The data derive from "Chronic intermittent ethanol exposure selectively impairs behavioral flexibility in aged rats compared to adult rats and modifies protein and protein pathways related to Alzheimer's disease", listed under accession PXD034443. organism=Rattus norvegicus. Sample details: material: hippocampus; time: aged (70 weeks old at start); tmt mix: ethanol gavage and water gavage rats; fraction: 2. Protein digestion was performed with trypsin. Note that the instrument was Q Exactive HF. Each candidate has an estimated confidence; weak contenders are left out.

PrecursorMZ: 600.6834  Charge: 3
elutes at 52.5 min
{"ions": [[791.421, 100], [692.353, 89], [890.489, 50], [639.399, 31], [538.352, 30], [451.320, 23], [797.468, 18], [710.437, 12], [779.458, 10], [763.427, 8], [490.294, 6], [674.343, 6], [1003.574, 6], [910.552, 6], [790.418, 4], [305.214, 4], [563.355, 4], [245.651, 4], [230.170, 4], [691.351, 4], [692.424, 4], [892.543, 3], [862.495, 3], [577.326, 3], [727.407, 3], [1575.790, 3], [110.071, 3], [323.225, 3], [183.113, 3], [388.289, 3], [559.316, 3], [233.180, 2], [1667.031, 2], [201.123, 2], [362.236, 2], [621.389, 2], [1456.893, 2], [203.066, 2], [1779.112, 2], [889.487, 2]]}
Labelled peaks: {"451.320": "y1+", "538.352": "y2+", "639.399": "y3+", "710.437": "y4+", "797.468": "y5+", "910.552": "y6+", "362.236": "b1+", "490.294": "b2+", "577.326": "b3+", "692.353": "b4+", "791.421": "b5+", "890.489": "b6+", "1003.574": "b7+", "621.389": "y3-H2O+", "692.424": "y4-H2O+", "779.458": "y5-H2O+", "892.543": "y6-H2O+", "559.316": "b3-H2O+", "674.343": "b4-H2O+", "763.427": "a5+", "862.495": "a6+", "183.113": "internal LS-H2O", "201.123": "internal LS", "203.066": "internal SD", "305.214": "whole tag"}
Best candidate: [+304.2071]-GQSDVVLSATSK[+304.2071]
Confidence: near certain
Modified residues: a TMTpro tag on the N-terminus and a TMTpro tag on K12
Chemical formula: C65[13C]14H136N16[15N]4O26
Precursor error: -0.1 ppm
Explained intensity: 90%
Bond coverage: 11 of 11
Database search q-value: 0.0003
Precursor neutral mass: 1799.028 Da
Residues the ladder does not order: none